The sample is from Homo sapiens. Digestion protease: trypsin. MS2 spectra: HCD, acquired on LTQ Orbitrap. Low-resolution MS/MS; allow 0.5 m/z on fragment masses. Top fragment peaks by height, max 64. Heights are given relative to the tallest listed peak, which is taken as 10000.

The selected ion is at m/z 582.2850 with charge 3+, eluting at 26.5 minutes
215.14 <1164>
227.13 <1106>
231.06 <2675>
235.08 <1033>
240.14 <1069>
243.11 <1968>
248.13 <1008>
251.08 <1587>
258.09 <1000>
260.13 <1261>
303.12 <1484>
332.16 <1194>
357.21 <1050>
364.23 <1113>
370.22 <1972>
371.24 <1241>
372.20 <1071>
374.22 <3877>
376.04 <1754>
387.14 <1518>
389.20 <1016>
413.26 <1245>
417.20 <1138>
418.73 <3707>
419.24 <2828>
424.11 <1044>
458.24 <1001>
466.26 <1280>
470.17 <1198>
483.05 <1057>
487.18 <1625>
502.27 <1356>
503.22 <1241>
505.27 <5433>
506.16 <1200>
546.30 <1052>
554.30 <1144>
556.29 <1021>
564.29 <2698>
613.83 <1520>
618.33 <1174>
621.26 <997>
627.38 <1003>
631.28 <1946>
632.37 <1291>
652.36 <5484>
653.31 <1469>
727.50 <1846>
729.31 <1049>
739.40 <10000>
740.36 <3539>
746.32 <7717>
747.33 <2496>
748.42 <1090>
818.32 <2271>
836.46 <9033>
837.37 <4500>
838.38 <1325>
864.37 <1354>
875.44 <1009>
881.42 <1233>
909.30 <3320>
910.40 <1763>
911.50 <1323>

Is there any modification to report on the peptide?
No, none.

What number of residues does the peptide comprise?
Number of residues: 14.

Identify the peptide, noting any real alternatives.
1. KLEMEDYPSFMAKR - 0.99

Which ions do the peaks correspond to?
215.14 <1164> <unassigned>
227.13 <1106> <unassigned>
231.06 <2675> <unassigned>
235.08 <1033> <unassigned>
240.14 <1069> <unassigned>
243.11 <1968> <unassigned>
248.13 <1008> <unassigned>
251.08 <1587> <unassigned>
258.09 <1000> <unassigned>
260.13 <1261> <unassigned>
303.12 <1484> <y2+>
332.16 <1194> <unassigned>
357.21 <1050> <y3-NH3+>
364.23 <1113> <unassigned>
370.22 <1972> <unassigned>
371.24 <1241> <unassigned>
372.20 <1071> <unassigned>
374.22 <3877> <y3+>
376.04 <1754> <unassigned>
387.14 <1518> <unassigned>
389.20 <1016> <unassigned>
413.26 <1245> <unassigned>
417.20 <1138> <unassigned>
418.73 <3707> <y7++>
419.24 <2828> <unassigned>
424.11 <1044> <unassigned>
458.24 <1001> <unassigned>
466.26 <1280> <unassigned>
470.17 <1198> <unassigned>
483.05 <1057> <unassigned>
487.18 <1625> <unassigned>
502.27 <1356> <b4+>
503.22 <1241> <unassigned>
505.27 <5433> <y4+>
506.16 <1200> <y4+ isotope>
546.30 <1052> <unassigned>
554.30 <1144> <unassigned>
556.29 <1021> <unassigned>
564.29 <2698> <unassigned>
613.83 <1520> <unassigned>
618.33 <1174> <unassigned>
621.26 <997> <unassigned>
627.38 <1003> <unassigned>
631.28 <1946> <b5+>
632.37 <1291> <unassigned>
652.36 <5484> <y5+>
653.31 <1469> <y5+ isotope>
727.50 <1846> <unassigned>
729.31 <1049> <b6-NH3+>
739.40 <10000> <y6+>
740.36 <3539> <y6+ isotope>
746.32 <7717> <b6+>
747.33 <2496> <b6+ isotope>
748.42 <1090> <unassigned>
818.32 <2271> <unassigned>
836.46 <9033> <y7+>
837.37 <4500> <y7+ isotope>
838.38 <1325> <unassigned>
864.37 <1354> <unassigned>
875.44 <1009> <unassigned>
881.42 <1233> <unassigned>
909.30 <3320> <b7+>
910.40 <1763> <b7+ isotope>
911.50 <1323> <unassigned>

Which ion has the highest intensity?
That's y6+ at m/z 739.40, in other words the last 6 residues (SFMAKR), charge 1+.

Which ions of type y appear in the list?
y2, y3, y4, y5, y6 and y7.

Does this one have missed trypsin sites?
Yes: after K1 and K13 (2 in all).

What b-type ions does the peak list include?
b4, b5, b6 and b7.